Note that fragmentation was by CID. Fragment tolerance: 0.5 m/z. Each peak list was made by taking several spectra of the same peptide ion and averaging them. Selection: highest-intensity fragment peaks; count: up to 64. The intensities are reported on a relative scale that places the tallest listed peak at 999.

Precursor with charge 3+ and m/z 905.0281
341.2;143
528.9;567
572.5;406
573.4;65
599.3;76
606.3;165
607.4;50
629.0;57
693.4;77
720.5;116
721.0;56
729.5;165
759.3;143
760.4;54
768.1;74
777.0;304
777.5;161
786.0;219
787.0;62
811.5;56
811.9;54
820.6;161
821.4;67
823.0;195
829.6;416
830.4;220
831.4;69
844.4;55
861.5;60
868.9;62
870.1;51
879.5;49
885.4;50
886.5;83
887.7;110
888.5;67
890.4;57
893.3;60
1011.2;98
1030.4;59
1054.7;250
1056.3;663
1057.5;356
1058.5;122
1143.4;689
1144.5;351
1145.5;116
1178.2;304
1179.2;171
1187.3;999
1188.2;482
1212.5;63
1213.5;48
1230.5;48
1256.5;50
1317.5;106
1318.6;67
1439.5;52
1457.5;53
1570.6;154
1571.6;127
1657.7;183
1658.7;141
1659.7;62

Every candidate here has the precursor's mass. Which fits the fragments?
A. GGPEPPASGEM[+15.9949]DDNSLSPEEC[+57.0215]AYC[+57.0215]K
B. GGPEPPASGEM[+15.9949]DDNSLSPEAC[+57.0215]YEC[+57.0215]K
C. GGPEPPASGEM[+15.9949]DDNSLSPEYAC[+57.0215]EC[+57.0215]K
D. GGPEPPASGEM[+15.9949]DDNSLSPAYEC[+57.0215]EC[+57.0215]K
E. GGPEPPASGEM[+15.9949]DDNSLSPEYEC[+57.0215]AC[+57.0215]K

Pick B, GGPEPPASGEM[+15.9949]DDNSLSPEAC[+57.0215]YEC[+57.0215]K. Matched b and y fragment ions: 20 for A, 22 for B, 20 for C, 20 for D and 20 for E.

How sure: 99%
Peak labels: 599.3 is y4, 759.3 is y5, 1056.3 is y8, 528.9 is y8^2+, 1143.4 is y9, 572.5 is y9^2+, 844.4 is y14^2+, 1011.2 is y17^2+, 1054.7 is y18^2+, 1187.3 is y21^2+, 341.2 is b4, 606.3 is b7, 693.4 is b8, 879.5 is b10, 1570.6 is b16, 786.0 is b16^2+, 1657.7 is b17, 829.6 is b17^2+, 1178.2 is y21-18^2+, 777.0 is b16-18^2+, 820.6 is b17-18^2+, 868.9 is b18-18^2+, 720.5 is b15-18^2+ or y12-18^2+, 729.5 is y12^2+ or b15^2+, 607.4 is b7 13C, 760.4 is y5 13C, 1057.5 is y8 13C, 1144.5 is y9 13C, 1571.6 is b16 13C, 1658.7 is b17 13C